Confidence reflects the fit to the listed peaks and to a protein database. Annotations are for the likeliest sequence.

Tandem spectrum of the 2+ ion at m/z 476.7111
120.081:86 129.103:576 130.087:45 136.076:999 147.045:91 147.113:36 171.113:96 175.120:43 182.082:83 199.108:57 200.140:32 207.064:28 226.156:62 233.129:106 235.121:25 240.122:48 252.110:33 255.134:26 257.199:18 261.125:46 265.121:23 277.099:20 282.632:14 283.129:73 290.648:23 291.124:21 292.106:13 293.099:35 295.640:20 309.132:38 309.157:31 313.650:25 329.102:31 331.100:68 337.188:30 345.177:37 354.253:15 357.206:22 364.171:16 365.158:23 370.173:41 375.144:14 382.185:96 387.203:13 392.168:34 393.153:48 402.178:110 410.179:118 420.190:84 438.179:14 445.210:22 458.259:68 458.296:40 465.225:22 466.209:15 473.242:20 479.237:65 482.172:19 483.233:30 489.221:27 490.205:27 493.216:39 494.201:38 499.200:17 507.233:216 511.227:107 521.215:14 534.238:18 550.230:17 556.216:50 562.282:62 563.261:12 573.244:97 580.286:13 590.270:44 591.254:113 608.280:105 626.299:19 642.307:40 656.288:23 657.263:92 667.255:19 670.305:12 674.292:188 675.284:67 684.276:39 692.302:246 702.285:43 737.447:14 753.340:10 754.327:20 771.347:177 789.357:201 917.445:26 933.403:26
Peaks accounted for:
136.08: imm. Y
171.11: internal PT-CO
182.08: y1
199.11: internal PT
233.13: a2
252.11: internal NH
261.13: b2
265.12: y2-H2O
283.13: y2
309.13: internal GNH
370.17: internal PTGN
402.18: y3-H2O
410.18: internal TGNH
420.19: y3
507.23: internal PTGNH
534.24: y4
573.24: y5-H2O
591.25: y5
608.28: internal PTGNHT
642.31: a6
670.31: b6
674.29: y6-H2O
675.28: y6-NH3
692.30: y6
753.34: b7-H2O
754.33: b7-NH3
771.35: b7
789.36: y7
Sequences that fit:
- YPTGNHTY (very strong, 99%)
Mods: none
Formula: C43H57N11O14
Calculated monoisotopic mass: 951.4086 Da
Mass error: -1.0 ppm
Matched intensity: 55%
Bond coverage: 7 of 7
Protein: Paxillin (PXN, P49023)
Residues: 33-40
Neutral mass: 951.408 Da
Order not shown by the fragments: none

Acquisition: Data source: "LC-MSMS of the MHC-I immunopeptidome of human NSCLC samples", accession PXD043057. In terms of species, the sample is from Homo sapiens. Sample details: material: lung tumor tissue; clinical group: non-small cell lung carcinoma; extract: MHC class I immunoprecipitation (W6/32), eluted peptides. Was there a digestion step? No, the peptides were measured without protease treatment. Data were collected on orbitrap.